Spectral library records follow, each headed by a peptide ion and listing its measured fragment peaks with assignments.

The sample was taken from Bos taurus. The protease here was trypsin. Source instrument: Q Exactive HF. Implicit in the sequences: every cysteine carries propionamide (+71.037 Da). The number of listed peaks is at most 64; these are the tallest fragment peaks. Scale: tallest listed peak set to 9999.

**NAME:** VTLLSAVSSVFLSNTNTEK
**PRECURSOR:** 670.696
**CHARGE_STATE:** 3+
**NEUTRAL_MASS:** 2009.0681
Ion m/z | rel. int. | annotation
----- | ----- | -----
143.118 | 933 | 
147.113 | 1020 | y1
159.092 | 592 | 
169.097 | 2156 | 
173.129 | 2995 | a2
175.119 | 1131 | 
183.113 | 1698 | b2-H2O
183.150 | 489 | 
185.130 | 811 | 
185.165 | 875 | 
199.180 | 831 | internal LL-CO
201.124 | 2519 | b2
211.076 | 543 | 
213.159 | 878 | 
215.140 | 683 | internal TL
219.149 | 541 | 
227.175 | 535 | internal LL
233.165 | 1848 | 
249.122 | 512 | 
258.145 | 1688 | y2-H2O
268.165 | 1047 | 
296.196 | 3215 | b3-H2O
303.562 | 856 | 
314.207 | 637 | b3
342.720 | 978 | 
411.735 | 1019 | 
427.292 | 787 | b4
436.258 | 671 | 
454.266 | 981 | 
491.249 | 854 | y4
506.288 | 519 | 
513.269 | 500 | 
514.321 | 602 | b5
567.347 | 1376 | b6-H2O
585.359 | 1753 | b6
592.291 | 1237 | y5
666.417 | 1060 | b7-H2O
684.430 | 1442 | b7
685.424 | 602 | 
706.334 | 2998 | y6
716.396 | 734 | 
765.361 | 572 | 
775.357 | 1222 | y7-H2O
776.347 | 1296 | y7-NH3
793.368 | 9999 | y7
822.469 | 773 | 
840.489 | 950 | b9-H2O
874.461 | 863 | 
888.454 | 762 | 
889.432 | 1161 | y8-NH3
906.452 | 4560 | y8
939.551 | 900 | b10-H2O
940.230 | 637 | 
973.526 | 1296 | 
1036.504 | 1052 | y9-NH3
1053.521 | 4931 | y9
1152.567 | 638 | 
1326.647 | 740 | y12
END
Conf.: confident

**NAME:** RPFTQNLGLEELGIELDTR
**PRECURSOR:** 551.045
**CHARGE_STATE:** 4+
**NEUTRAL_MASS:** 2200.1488
Ion m/z | rel. int. | annotation
----- | ----- | -----
159.113 | 1003 | 
171.112 | 1935 | 
175.119 | 2663 | y1
185.165 | 9618 | 
197.129 | 1079 | 
199.181 | 528 | 
213.160 | 4978 | 
215.140 | 2219 | 
229.119 | 512 | 
243.133 | 3147 | 
254.161 | 1016 | b2
259.092 | 982 | 
276.166 | 6767 | y2
300.154 | 867 | internal GLE
303.551 | 581 | 
303.585 | 902 | 
342.204 | 1351 | 
354.165 | 782 | 
372.693 | 702 | b6^2
373.185 | 580 | y3-H2O
391.193 | 1522 | y3
401.230 | 592 | b3
413.239 | 715 | internal LGLE
429.738 | 498 | 
449.740 | 1326 | 
462.266 | 811 | 
502.271 | 636 | b4
504.275 | 3054 | y4
504.763 | 532 | 
505.269 | 1398 | 
514.284 | 959 | b9^2
549.290 | 2688 | 
578.812 | 727 | b10^2
598.824 | 3706 | 
615.310 | 557 | y5-H2O
630.335 | 1748 | b5
631.327 | 502 | 
633.320 | 6020 | y5
643.327 | 1074 | b11^2
648.333 | 3940 | 
654.340 | 1449 | 
663.341 | 2362 | 
678.356 | 1514 | 
711.366 | 809 | 
716.400 | 550 | 
719.885 | 9999 | 
744.380 | 3759 | b6
746.402 | 1354 | y6
760.439 | 831 | 
761.418 | 2888 | 
769.421 | 1262 | 
769.914 | 753 | 
791.450 | 826 | 
803.424 | 3789 | y7
857.460 | 826 | b7
897.453 | 762 | b8-NH3
898.471 | 3779 | 
914.486 | 1437 | b8
916.509 | 1312 | y8
1026.526 | 1074 | 
1027.557 | 1404 | b9
1028.546 | 592 | 
1097.575 | 779 | 
1285.646 | 895 | b11
END
Conf.: confident

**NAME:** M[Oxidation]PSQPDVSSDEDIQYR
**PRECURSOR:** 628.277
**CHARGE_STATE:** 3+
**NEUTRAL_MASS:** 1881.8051
Ion m/z | rel. int. | annotation
----- | ----- | -----
136.075 | 2891 | imm Y
174.302 | 1844 | 
175.118 | 5313 | y1
183.054 | 2064 | 
183.680 | 2002 | 
201.124 | 2166 | 
213.087 | 3135 | internal PD
229.647 | 1994 | 
234.683 | 2212 | 
239.115 | 1705 | 
303.553 | 2712 | 
303.588 | 2907 | 
338.181 | 4704 | y2
460.184 | 4865 | b4
466.241 | 7287 | y3
467.236 | 2244 | 
579.324 | 6454 | y4
618.813 | 2690 | 
672.258 | 2945 | b6
673.278 | 2603 | 
694.359 | 9999 | y5
695.353 | 2343 | 
771.330 | 3187 | b7
823.392 | 7358 | y6
938.419 | 3661 | y7
1025.453 | 3308 | y8
1112.472 | 3088 | y9
END
Conf.: confident